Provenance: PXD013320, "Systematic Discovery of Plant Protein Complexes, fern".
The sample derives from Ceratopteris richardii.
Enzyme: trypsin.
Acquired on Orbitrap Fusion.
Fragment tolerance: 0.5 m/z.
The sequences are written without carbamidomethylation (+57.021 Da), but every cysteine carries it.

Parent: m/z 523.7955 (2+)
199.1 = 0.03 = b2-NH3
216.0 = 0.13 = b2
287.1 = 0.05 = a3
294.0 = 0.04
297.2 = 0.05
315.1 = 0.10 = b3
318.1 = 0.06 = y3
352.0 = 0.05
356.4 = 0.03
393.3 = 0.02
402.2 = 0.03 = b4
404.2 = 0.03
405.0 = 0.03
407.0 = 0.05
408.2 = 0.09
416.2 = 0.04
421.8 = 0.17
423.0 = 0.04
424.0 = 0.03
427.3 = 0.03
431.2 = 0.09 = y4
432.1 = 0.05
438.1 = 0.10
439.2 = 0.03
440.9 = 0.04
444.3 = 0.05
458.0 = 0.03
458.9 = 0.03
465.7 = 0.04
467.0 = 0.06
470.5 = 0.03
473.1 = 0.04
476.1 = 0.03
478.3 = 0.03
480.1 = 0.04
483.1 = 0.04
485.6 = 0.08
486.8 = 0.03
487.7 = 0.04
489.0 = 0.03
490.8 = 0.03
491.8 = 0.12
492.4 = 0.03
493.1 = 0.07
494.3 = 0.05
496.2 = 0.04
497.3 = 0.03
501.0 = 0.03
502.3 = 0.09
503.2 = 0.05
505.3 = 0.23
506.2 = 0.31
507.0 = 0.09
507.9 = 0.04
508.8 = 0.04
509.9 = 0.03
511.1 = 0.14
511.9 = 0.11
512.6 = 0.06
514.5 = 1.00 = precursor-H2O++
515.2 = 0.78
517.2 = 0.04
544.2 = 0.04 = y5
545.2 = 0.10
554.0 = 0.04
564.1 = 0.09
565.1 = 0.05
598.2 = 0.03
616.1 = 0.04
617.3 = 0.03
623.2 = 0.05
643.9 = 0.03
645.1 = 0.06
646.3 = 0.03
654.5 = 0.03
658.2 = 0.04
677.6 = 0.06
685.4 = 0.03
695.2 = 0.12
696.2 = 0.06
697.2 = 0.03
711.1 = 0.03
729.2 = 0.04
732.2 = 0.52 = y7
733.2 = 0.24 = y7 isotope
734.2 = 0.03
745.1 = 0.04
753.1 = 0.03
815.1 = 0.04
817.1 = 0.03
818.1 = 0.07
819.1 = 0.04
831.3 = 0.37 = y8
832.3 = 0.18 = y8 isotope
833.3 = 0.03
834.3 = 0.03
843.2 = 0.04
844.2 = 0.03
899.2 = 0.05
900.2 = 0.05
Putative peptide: NTVSTLLNGK, 99%
Elemental formula: C44H79N13O16
Precursor error: -0.3 ppm
Share of listed intensity explained: 34%
Bond coverage: 6 of 9
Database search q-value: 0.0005
Protein match: Lipoxygenase (KP509_04G085100, A0A8T2UYV8)
Organism: Ceratopteris richardii